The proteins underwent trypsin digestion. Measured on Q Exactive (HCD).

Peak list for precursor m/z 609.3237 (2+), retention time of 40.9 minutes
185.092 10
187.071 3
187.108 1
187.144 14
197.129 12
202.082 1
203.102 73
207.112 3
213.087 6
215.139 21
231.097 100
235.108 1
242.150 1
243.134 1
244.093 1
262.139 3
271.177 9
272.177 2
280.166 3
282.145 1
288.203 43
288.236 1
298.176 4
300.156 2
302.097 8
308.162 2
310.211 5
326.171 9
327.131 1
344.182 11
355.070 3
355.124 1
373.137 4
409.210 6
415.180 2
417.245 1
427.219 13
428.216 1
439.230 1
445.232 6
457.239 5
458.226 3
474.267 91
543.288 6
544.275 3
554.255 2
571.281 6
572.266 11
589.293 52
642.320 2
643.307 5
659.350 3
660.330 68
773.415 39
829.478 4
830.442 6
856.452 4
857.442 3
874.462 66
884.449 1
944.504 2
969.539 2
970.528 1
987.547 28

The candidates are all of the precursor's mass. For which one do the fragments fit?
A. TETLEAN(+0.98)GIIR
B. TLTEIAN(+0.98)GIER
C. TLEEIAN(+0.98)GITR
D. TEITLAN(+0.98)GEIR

Result: D, TEITLAN(+0.98)GEIR.

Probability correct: 99%
Peak annotations: 231.10 b2, 474.27 y4, 203.10 a2, 660.33 y6, 874.46 y8, 589.29 y5, 288.20 y2, 773.42 y7, 987.55 y9, 215.14 int. IT, 187.14 int. IT-28, 427.22 b4-18, 197.13 int. IT-18, 344.18 b3, 572.27 y5-17, 271.18 y2-17, 326.17 b3-18, 302.10 int. N(+0.98)GE, 213.09 b2-18, 445.23 b4, 571.28 y5-18, 643.31 y6-17, 457.24 y4-17, 373.14 int. AN(+0.98)GE, 856.45 y8-18, 187.07 int. AN(+0.98), 857.44 y8-17, 969.54 y9-18, 415.18 int. N(+0.98)GEI, 300.16 int. LAN(+0.98), 642.32 y6-18, 244.09 int. AN(+0.98)G, 417.25 y3, 970.53 y9-17, 243.13 int. EI